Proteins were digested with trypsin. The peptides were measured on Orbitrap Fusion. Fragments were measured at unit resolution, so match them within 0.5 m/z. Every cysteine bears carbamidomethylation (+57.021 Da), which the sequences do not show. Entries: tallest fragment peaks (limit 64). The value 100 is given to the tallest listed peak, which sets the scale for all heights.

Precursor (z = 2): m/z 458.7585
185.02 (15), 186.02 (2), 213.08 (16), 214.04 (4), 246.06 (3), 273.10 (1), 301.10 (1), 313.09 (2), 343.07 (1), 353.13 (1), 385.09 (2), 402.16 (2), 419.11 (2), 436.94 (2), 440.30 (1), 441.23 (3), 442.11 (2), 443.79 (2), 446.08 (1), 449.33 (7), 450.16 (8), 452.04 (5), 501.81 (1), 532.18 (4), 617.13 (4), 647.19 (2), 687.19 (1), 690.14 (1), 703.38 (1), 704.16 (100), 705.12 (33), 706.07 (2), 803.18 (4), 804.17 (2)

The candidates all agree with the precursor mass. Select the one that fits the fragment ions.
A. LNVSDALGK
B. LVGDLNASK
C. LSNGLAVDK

B

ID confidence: confident
Ions assigned:
- 704.16: y7
- 705.12: y7 isotope
- 213.08: b2
- 185.02: a2
- 803.18: y8
- 532.18: y5
- 385.09: b4
- 804.17: y8 isotope